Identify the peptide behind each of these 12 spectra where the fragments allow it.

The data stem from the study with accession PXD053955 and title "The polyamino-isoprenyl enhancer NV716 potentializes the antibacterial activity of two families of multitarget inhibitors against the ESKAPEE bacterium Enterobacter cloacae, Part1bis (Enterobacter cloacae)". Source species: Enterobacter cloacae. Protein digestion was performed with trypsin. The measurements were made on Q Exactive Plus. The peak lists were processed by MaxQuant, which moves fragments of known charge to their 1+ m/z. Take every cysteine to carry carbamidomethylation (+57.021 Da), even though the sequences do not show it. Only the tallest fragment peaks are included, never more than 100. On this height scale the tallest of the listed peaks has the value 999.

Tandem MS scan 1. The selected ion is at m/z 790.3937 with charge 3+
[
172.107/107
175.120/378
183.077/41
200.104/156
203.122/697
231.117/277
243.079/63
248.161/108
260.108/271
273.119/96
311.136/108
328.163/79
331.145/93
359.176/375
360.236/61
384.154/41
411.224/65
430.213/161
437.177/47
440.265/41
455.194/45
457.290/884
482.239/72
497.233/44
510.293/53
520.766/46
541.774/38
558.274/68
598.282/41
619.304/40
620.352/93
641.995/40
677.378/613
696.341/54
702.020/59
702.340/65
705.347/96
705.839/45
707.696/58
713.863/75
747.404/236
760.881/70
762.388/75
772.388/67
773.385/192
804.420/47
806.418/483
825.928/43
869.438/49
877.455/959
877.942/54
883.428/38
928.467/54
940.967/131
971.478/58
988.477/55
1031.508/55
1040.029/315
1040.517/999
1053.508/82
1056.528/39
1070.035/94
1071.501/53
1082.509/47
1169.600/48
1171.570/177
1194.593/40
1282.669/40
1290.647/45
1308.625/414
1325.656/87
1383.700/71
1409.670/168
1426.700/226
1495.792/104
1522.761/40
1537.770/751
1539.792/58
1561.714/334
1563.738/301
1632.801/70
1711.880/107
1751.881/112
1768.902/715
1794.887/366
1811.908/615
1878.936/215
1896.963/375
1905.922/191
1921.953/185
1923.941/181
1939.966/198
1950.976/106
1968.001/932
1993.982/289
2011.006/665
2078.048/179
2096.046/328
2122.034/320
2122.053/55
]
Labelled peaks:
175.120 → y_1
360.236 → y_3
457.290 → y_4
620.352 → y_5
677.378 → y_6
806.418 → y_7
877.455 → y_8
1040.517 → y_9
520.766 → y_9(2+)
1325.656 → y_11
1426.700 → y_12
713.863 → y_12(2+)
1539.792 → y_13
877.942 → y_15(2+)
1811.908 → y_16
1939.966 → y_17
2011.006 → y_18
1070.035 → y_19(2+)
231.117 → b_2
359.176 → b_3
430.213 → b_4
558.274 → b_5
172.107 → y_3-NH3(2+)
440.265 → y_4-NH3
1194.593 → y_10-NH3
1308.625 → y_11-NH3
1409.670 → y_12-NH3
705.347 → y_12-NH3(2+)
1522.761 → y_13-NH3
869.438 → y_15-NH3(2+)
1794.887 → y_16-NH3
1921.953 → y_17-H2O
1993.982 → y_18-NH3
2122.034 → y_19-NH3
773.385 → b_14-H2O(2+)
203.122 → a_2
200.104 → internal QA
260.108 → internal MQ
273.119 → internal QGS
328.163 → internal QAQ
331.145 → internal MQA
Candidates, best first:
- VMQAQGSQLTNK(carb)YAEGYPGKR - fairly high, 90%
Elemental formula: C101H161N31O33S | Calculated mass: 2368.1594 Da | Measured neutral mass: 2368.159 Da

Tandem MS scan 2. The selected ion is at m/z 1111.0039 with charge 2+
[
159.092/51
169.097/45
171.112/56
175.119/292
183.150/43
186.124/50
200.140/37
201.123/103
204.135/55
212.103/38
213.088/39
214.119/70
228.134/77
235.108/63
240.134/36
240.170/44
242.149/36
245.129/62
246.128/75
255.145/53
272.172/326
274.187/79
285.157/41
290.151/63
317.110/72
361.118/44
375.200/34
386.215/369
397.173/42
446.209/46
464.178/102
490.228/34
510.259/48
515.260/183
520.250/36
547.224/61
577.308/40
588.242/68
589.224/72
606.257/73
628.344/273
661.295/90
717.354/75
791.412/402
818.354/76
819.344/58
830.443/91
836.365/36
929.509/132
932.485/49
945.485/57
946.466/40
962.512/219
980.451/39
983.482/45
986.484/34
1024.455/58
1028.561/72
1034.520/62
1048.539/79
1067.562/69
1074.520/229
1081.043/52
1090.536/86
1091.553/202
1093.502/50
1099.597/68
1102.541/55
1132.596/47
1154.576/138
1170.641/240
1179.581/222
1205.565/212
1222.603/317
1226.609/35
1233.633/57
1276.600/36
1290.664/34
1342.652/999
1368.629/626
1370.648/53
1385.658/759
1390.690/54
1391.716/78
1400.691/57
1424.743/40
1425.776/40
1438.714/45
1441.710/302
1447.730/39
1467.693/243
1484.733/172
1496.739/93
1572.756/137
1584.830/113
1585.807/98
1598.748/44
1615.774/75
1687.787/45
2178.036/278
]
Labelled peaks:
175.119 → y_1
272.172 → y_2
386.215 → y_3
515.260 → y_4
628.344 → y_5
791.412 → y_6
962.512 → y_7
1091.553 → y_8
1222.603 → y_9
1385.658 → y_10
1484.733 → y_11
1615.774 → y_12
290.151 → b_3
606.257 → b_6
836.365 → b_8
255.145 → y_2-NH3
945.485 → y_7-NH3
1074.520 → y_8-NH3
1205.565 → y_9-NH3
1368.629 → y_10-NH3
1467.693 → y_11-NH3
1598.748 → y_12-NH3
588.242 → b_6-H2O
589.224 → b_6-NH3
818.354 → b_8-H2O
819.344 → b_8-NH3
212.103 → internal NP
235.108 → internal FS
317.110 → internal SND
361.118 → internal NDM
464.178 → internal FSND
Candidates, best first:
- AAFSNDMVYMEK(carb)YLENPR - fairly high, 90%
Elemental formula: C97H145N25O31S2 | Calculated mass: 2219.9980 Da | Measured neutral mass: 2219.993 Da

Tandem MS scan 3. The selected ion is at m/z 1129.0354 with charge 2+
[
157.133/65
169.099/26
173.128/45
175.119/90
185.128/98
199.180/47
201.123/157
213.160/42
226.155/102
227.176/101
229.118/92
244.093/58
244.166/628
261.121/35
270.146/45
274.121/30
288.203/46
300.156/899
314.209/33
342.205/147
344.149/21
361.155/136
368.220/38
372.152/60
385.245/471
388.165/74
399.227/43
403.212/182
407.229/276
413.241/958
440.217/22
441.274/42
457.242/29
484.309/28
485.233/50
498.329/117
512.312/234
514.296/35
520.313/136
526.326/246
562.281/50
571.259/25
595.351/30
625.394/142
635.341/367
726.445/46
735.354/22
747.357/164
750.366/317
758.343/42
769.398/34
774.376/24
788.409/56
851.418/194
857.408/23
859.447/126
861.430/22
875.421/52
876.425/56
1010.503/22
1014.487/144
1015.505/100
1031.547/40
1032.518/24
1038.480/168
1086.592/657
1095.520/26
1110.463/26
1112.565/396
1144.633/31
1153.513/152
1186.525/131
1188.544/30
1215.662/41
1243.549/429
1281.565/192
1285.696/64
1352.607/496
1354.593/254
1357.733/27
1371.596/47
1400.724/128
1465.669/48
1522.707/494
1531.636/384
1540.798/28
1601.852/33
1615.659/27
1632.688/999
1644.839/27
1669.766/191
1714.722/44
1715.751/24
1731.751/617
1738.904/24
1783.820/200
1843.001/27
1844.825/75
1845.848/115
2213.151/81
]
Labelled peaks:
244.166 → y_2
407.229 → y_3
520.313 → y_4
635.341 → y_5
750.366 → y_6
851.418 → y_7
1014.487 → y_8
1186.525 → y_10
1243.549 → y_11
1371.596 → y_12
1531.636 → y_13
1632.688 → y_14
1731.751 → y_15
1844.825 → y_16
185.128 → b_2
300.156 → b_3
413.241 → b_4
526.326 → b_5
625.394 → b_6
726.445 → b_7
226.155 → y_2-H2O
1354.593 → y_12-NH3
1615.659 → y_14-NH3
1714.722 → y_15-NH3
157.133 → a_2
385.245 → a_4
498.329 → a_5
173.128 → internal VT-CO
199.180 → internal II-CO
201.123 → internal VT
213.160 → internal IV
227.176 → internal II
229.118 → internal LD
314.209 → internal IVT
342.205 → internal LDI
361.155 → internal VTC
441.274 → internal DIIV
Candidates, best first:
- ALDIIVTCQGGDYTN(deam)DIYPK - high, 99%
Elemental formula: C99H153N23O35S | Calculated mass: 2256.0620 Da | From protein: Aspartate-semialdehyde dehydrogenase (asd, A0A7H8UC58) | Measured neutral mass: 2256.056 Da

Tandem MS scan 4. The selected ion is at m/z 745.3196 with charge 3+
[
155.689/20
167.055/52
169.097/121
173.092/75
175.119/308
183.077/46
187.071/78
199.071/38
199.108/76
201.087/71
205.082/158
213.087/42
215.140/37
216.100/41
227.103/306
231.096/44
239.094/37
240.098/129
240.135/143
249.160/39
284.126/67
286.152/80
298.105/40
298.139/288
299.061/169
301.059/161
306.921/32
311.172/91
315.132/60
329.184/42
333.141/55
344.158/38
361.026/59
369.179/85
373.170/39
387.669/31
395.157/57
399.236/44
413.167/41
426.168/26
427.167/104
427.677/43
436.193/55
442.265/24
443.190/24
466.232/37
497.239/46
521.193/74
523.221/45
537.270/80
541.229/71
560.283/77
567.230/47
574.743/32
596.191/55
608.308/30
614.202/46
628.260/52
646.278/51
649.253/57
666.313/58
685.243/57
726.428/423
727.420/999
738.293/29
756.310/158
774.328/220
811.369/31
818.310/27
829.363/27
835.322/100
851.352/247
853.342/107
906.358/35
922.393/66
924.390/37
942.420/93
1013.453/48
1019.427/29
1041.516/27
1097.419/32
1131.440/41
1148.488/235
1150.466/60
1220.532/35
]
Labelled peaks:
205.082 → y_2
333.141 → y_3
614.202 → y_5
685.243 → y_6
853.342 → y_8
1150.466 → y_11
201.087 → b_2
646.278 → b_6
774.328 → b_7
942.420 → b_9
1013.453 → b_10
187.071 → y_2-H2O
315.132 → y_3-H2O
443.190 → y_4-H2O
596.191 → y_5-H2O
835.322 → y_8-H2O
906.358 → y_9-H2O
183.077 → b_2-H2O
284.126 → b_3-H2O
413.167 → b_4-H2O
541.229 → b_5-H2O
628.260 → b_6-H2O
756.310 → b_7-H2O
924.390 → b_9-H2O
173.092 → a_2
240.135 → internal PAA
298.139 → internal APE
311.172 → internal PAAA
344.158 → internal QSQ
369.179 → internal AAPE
466.232 → internal PEAPA
521.193 → internal PAAE(al)Q
537.270 → internal PAAAPE
649.253 → internal PAAE(al)QQ
Candidates, best first:
- EATEQSQPAAAPEAPAAEQQGE plus an aluminium ion in place of three protons (+23.958 Da), site not determined - fairly high, 90%
From protein: Polyribonucleotide nucleotidyltransferase (pnp, A0ABD0BLY5) | Measured neutral mass: 2232.937 Da

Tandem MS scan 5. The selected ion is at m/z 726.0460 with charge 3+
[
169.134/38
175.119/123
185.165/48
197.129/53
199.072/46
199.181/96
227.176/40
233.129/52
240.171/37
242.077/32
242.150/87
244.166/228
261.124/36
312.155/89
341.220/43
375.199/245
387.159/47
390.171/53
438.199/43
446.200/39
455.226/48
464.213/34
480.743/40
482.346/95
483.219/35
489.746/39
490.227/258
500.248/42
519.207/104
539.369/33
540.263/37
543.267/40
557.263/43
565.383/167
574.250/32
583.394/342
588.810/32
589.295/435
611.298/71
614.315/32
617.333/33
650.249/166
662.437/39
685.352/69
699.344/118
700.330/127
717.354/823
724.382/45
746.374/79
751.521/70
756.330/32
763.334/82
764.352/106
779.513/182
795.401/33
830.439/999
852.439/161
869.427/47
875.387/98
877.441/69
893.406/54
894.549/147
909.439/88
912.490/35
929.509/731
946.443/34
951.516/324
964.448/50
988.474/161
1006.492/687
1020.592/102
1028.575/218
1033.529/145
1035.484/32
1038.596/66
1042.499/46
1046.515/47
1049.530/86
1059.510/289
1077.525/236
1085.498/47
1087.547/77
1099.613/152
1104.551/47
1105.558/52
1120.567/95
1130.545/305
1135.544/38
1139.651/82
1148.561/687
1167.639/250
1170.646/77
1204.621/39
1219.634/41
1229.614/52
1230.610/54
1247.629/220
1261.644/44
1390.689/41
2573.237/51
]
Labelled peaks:
175.119 → y_1
375.199 → y_3
490.227 → y_4
589.295 → y_5
717.354 → y_6
830.439 → y_7
929.509 → y_8
1028.575 → y_9
1099.613 → y_10
1170.646 → y_11
464.213 → b_3
764.352 → b_6
893.406 → b_7
1006.492 → b_8
1077.525 → b_9
1148.561 → b_10
1247.629 → b_11
699.344 → y_6-H2O
700.330 → y_6-NH3
446.200 → b_3-H2O
875.387 → b_7-H2O
438.199 → b_7-H2O(2+)
988.474 → b_8-H2O
1059.510 → b_9-H2O
1130.545 → b_10-H2O
1229.614 → b_11-H2O
1230.610 → b_11-NH3
1049.530 → a_9
1120.567 → a_10
1219.634 → a_11
242.150 → internal LQ
341.220 → internal VLQ
Candidates, best first:
- EYK(carb)KGDEIAAVVLQVDAER - fairly high, 85%
Elemental formula: C94H154N26O33 | Calculated mass: 2175.1172 Da | From protein: 30S ribosomal protein S1 (rpsA, A0A144M1H7) | Measured neutral mass: 2175.116 Da

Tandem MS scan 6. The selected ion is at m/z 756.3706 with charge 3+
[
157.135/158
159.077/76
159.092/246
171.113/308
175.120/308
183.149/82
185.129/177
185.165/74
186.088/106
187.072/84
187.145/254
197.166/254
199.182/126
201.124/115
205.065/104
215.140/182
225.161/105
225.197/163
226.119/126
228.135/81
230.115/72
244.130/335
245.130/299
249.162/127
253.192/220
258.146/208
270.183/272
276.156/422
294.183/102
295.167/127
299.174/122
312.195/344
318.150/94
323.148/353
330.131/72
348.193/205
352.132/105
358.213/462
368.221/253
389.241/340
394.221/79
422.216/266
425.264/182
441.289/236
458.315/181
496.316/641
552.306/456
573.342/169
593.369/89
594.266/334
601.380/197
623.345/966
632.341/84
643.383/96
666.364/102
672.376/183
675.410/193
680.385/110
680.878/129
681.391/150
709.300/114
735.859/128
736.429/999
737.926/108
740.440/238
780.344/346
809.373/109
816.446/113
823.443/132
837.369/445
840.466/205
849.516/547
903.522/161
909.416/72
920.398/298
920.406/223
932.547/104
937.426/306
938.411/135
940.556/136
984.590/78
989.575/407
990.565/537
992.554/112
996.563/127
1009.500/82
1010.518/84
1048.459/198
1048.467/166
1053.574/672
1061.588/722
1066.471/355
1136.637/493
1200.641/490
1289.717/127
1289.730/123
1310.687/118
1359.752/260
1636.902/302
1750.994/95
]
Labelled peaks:
276.156 → y_2
389.241 → y_3
552.306 → y_4
623.345 → y_5
736.429 → y_6
849.516 → y_7
425.264 → y_7(2+)
1053.574 → y_9
1200.641 → y_10
186.088 → b_2
323.148 → b_3
422.216 → b_4
594.266 → b_6
780.344 → b_7
837.369 → b_8
938.411 → b_9
1066.471 → b_10
709.300 → b_13(2+)
258.146 → y_2-H2O
932.547 → y_8-CH4SO
989.575 → y_9-CH4SO
1136.637 → y_10-CH4SO
1310.687 → y_11-H2O
920.398 → b_9-H2O
1048.459 → b_10-H2O
394.221 → a_4
809.373 → a_8
318.150 → internal GM(ox)L
348.193 → internal IAY
352.132 → internal FGM(ox)
159.092 → imm(W)
Candidates, best first:
- ANHVGDWGTQFGM(ox)LIAYLEK at M+1 - high, 99%
Elemental formula: C103H152N26O30S | Calculated mass: 2265.0888 Da | From protein: Arginine--tRNA ligase (argS, A0ABD0BUD5) | Measured neutral mass: 2266.090 Da (M+1 peak)

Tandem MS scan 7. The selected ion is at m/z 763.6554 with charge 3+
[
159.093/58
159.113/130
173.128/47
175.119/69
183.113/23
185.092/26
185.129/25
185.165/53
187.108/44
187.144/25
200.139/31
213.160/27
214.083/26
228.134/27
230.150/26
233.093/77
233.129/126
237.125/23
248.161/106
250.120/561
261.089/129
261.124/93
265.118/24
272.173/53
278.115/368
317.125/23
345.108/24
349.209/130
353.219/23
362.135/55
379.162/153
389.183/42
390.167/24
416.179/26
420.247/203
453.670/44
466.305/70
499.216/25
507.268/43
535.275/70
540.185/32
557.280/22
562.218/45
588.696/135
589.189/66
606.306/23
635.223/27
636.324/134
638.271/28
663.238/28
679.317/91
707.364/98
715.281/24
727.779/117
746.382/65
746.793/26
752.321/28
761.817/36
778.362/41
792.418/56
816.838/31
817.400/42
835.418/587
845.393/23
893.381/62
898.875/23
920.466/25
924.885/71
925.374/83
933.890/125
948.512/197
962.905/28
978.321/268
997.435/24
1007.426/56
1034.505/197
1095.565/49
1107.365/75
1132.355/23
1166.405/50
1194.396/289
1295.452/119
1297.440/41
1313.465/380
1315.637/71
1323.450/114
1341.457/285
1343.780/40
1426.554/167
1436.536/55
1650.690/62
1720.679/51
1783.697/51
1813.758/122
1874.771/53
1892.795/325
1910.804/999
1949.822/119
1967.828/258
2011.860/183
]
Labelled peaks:
248.161 → y_2
349.209 → y_3
420.247 → y_4
535.275 → y_5
636.324 → y_6
707.364 → y_7
835.418 → y_9
948.512 → y_10
1095.565 → y_11
1650.690 → y_16
1813.758 → y_17
1910.804 → y_18
2011.860 → y_19
278.115 → b_2
379.162 → b_3
978.321 → b_8
1107.365 → b_9
1194.396 → b_10
1341.457 → b_11
230.150 → y_2-H2O
817.400 → y_9-H2O
816.838 → y_16-H2O(2+)
898.875 → y_17-NH3(2+)
1892.795 → y_18-H2O
997.435 → y_19-H2O(2+)
261.089 → b_2-NH3
362.135 → b_3-NH3
1323.450 → b_11-H2O
1436.536 → b_12-H2O
250.120 → a_2
1166.405 → a_10
1313.465 → a_11
185.129 → internal LA
233.129 → internal PY-CO
237.125 → internal YT-CO
261.124 → internal PY
265.118 → internal YT
Candidates, best first:
- NYTPYEGDESFLAGATDATTK with a calcium ion in place of two protons (+37.947 Da) (unlocalised) - fairly high, 90%
Measured neutral mass: 2287.944 Da

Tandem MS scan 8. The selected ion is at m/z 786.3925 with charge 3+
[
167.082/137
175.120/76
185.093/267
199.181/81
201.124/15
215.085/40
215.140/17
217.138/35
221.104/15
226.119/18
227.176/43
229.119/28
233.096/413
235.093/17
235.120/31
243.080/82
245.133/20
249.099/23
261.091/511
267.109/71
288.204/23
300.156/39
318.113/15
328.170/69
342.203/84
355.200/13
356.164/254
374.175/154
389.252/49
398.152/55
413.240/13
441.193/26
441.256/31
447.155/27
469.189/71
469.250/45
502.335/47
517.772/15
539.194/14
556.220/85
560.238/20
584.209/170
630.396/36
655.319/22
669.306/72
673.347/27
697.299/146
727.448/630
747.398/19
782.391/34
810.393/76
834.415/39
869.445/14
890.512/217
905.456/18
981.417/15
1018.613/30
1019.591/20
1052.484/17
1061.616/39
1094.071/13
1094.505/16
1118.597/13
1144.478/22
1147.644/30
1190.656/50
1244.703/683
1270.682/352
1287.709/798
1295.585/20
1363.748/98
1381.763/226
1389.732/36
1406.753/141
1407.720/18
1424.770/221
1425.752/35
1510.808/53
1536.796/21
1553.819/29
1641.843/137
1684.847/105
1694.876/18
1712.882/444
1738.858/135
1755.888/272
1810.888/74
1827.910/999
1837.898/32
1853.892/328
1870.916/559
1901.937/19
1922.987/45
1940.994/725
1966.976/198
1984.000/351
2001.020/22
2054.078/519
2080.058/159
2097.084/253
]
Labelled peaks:
175.120 → y_1
288.204 → y_2
389.252 → y_3
502.335 → y_4
630.396 → y_5
727.448 → y_6
890.512 → y_7
1061.616 → y_8
1190.656 → y_9
1287.709 → y_10
1424.770 → y_11
1553.819 → y_12
1684.847 → y_13
1755.888 → y_14
1870.916 → y_15
1984.000 → y_16
2097.084 → y_17
261.091 → b_2
374.175 → b_3
1270.682 → y_10-NH3
1406.753 → y_11-H2O
1536.796 → y_12-NH3
834.415 → y_13-NH3(2+)
1738.858 → y_14-NH3
869.445 → y_14-H2O(2+)
1853.892 → y_15-NH3
1966.976 → y_16-NH3
2080.058 → y_17-NH3
243.080 → b_2-H2O
356.164 → b_3-H2O
469.250 → b_4-H2O
655.319 → b_6-H2O
233.096 → a_2
199.181 → internal LL-CO
201.124 → internal LD-CO
215.140 → internal LT
217.138 → internal ML-CO
226.119 → internal PQ
227.176 → internal LL
229.119 → internal LD
235.120 → internal HP
245.133 → internal ML
249.099 → internal EH-H2O
267.109 → internal EH
300.156 → internal LDA
318.113 → internal DAM
342.203 → internal LLD
398.152 → internal MEH
413.240 → internal LLDA
447.155 → internal DAME
469.189 → internal AMEH
Candidates, best first:
- EMLLDAMEHPEK(carb)YPQLTIR - fairly high, 90%
Elemental formula: C103H165N27O32S2 | Calculated mass: 2356.1555 Da | Measured neutral mass: 2356.156 Da

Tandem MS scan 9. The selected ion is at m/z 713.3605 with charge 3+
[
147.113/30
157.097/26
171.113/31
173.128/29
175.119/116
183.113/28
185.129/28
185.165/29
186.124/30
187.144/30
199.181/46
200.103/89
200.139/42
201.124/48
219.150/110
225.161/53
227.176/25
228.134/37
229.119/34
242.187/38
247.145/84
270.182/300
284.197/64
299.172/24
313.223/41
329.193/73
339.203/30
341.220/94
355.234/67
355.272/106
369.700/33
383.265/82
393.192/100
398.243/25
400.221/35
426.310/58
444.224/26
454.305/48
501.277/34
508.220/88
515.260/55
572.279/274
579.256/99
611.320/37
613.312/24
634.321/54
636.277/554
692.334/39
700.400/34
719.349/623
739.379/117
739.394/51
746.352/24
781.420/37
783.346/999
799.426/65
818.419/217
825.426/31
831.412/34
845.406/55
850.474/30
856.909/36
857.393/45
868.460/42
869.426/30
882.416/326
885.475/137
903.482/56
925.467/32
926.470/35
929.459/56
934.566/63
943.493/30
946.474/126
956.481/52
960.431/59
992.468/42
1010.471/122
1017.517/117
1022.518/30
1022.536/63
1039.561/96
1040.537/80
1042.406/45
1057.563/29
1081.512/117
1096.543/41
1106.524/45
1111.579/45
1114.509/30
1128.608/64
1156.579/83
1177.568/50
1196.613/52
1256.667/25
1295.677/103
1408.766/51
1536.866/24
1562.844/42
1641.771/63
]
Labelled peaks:
175.119 → y_1
393.192 → y_3
508.220 → y_4
579.256 → y_5
636.277 → y_6
783.346 → y_7
882.416 → y_8
1010.471 → y_9
1081.512 → y_10
157.097 → b_2
270.182 → b_3
383.265 → b_4
454.305 → b_5
799.426 → b_10
1057.563 → b_12
1128.608 → b_13
1256.667 → b_14
329.193 → y_3-CH4SO
444.224 → y_4-CH4SO
515.260 → y_5-CH4SO
572.279 → y_6-CH4SO
719.349 → y_7-CH4SO
818.419 → y_8-CH4SO
946.474 → y_9-CH4SO
992.468 → y_9-H2O
1017.517 → y_10-CH4SO
781.420 → b_10-H2O
868.460 → b_11-H2O
1039.561 → b_12-H2O
1040.537 → b_12-NH3
1111.579 → b_13-NH3
242.187 → a_3
355.272 → a_4
426.310 → a_5
171.113 → internal GL
185.129 → internal IA
199.181 → internal LI-CO
200.103 → internal AQ
200.139 → internal QV-CO
219.150 → internal VF-CO
227.176 → internal LI
228.134 → internal QV
247.145 → internal VF
284.197 → internal GLI
299.172 → internal AQV
355.234 → internal GLIA
Candidates, best first:
- VGLIAGSGGSSK(carb)AQVFGADAM(ox)R - fairly high, 90%
Elemental formula: C89H148N28O31S | Calculated mass: 2137.0586 Da | Measured neutral mass: 2137.060 Da

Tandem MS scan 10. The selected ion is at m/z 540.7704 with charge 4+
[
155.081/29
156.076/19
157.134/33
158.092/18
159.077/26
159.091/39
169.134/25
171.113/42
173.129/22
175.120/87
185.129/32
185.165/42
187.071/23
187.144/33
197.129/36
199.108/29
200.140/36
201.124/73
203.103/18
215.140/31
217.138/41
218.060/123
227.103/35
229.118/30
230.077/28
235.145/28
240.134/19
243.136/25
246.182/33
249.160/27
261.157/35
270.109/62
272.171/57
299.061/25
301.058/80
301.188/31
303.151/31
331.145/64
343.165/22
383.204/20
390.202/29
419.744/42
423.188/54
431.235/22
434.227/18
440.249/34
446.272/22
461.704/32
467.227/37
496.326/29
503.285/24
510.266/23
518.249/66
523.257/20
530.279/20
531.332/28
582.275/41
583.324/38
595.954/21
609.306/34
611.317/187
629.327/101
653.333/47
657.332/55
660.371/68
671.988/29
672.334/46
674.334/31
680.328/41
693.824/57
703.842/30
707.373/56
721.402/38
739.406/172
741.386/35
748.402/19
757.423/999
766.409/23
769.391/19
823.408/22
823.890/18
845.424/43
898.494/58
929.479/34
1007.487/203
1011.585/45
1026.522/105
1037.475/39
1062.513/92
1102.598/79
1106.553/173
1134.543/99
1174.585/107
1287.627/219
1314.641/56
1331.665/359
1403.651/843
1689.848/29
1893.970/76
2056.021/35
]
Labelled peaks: no ion series assigned
Candidates, best first: none found
Measured neutral mass: 2159.052 Da

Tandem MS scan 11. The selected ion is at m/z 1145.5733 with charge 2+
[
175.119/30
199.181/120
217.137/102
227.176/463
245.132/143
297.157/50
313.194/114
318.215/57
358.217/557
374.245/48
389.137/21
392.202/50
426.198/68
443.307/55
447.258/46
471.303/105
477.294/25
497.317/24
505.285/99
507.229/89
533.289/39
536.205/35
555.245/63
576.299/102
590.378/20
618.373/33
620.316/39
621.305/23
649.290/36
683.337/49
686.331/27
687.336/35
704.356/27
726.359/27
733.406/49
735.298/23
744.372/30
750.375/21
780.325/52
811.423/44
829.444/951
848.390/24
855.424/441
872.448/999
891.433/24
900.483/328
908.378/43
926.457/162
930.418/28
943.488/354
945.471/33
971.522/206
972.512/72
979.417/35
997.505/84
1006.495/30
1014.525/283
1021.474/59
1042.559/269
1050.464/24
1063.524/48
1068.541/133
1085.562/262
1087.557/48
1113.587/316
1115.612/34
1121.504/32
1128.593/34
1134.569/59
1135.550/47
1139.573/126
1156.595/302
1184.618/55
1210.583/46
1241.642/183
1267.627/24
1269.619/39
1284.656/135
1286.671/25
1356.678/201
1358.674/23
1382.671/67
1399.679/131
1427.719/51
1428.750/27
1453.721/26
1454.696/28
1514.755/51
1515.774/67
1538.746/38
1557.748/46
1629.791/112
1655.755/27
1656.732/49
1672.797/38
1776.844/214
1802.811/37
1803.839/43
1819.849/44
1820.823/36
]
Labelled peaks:
318.215 → y_2
447.258 → y_3
576.299 → y_4
704.356 → y_5
872.448 → y_7
943.488 → y_8
1014.525 → y_9
1085.562 → y_10
1156.595 → y_11
1284.656 → y_13
1399.679 → y_14
1557.748 → y_16
1672.797 → y_17
1819.849 → y_18
227.176 → b_2
358.217 → b_3
471.303 → b_4
618.373 → b_5
733.406 → b_6
1006.495 → b_9
1063.524 → b_10
1134.569 → b_11
1515.774 → b_16
687.336 → y_5-NH3
855.424 → y_7-NH3
926.457 → y_8-NH3
997.505 → y_9-NH3
1068.541 → y_10-NH3
1139.573 → y_11-NH3
1267.627 → y_13-NH3
1382.671 → y_14-NH3
1453.721 → y_15-NH3
1655.755 → y_17-NH3
1802.811 → y_18-NH3
199.181 → a_2
443.307 → a_4
590.378 → a_5
217.137 → internal IM-CO
245.132 → internal IM
297.157 → internal PAQ
392.202 → internal MIF
426.198 → internal PAQE
505.285 → internal IMIF
507.229 → internal MIFD
555.245 → internal PAQEE
Candidates, best first:
- LIMIFDSADGAAAAAPAQEEK(carb)K - fairly high, 85%
Elemental formula: C99H160N26O34S | Calculated mass: 2289.1311 Da | Measured neutral mass: 2289.132 Da

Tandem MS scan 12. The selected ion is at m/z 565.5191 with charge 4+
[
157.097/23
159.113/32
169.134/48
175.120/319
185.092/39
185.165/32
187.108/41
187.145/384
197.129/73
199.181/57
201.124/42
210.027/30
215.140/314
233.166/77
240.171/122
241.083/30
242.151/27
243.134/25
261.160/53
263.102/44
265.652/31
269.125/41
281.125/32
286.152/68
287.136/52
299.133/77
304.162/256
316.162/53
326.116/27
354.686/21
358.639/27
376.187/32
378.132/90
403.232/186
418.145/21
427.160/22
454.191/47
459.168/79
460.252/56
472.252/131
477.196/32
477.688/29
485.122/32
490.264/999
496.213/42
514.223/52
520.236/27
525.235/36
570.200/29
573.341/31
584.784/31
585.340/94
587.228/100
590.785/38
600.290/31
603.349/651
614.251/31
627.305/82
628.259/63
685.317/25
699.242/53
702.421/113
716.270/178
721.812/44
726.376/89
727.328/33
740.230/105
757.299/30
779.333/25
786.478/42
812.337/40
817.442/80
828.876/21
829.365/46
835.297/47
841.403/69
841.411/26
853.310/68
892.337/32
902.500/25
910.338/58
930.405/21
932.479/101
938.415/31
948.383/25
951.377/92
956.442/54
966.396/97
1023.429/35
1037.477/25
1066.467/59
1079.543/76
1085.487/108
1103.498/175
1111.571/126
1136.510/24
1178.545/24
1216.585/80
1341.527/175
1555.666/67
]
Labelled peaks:
175.120 → y_1
304.162 → y_2
403.232 → y_3
490.264 → y_4
603.349 → y_5
702.421 → y_6
817.442 → y_7
1103.498 → y_9
1216.585 → y_10
215.140 → b_2
930.405 → b_8
286.152 → y_2-H2O
287.136 → y_2-NH3
472.252 → y_4-H2O
585.340 → y_5-H2O
938.415 → y_8-H2O
1085.487 → y_9-H2O
197.129 → b_2-H2O
187.145 → a_2
157.097 → internal PS-CO
159.113 → internal SV-CO
185.092 → internal PS
187.108 → internal SV
201.124 → internal LS
233.166 → internal LF-CO
243.134 → internal EL
261.160 → internal LF
459.168 → internal PSNC
587.228 → internal PSNCQ
716.270 → internal PSNCQE
Candidates, best first:
- LTPSNCQELLFDDVLSVER plus an aluminium ion in place of three protons (+23.958 Da), site not determined - fairly high, 90%
Measured neutral mass: 2258.047 Da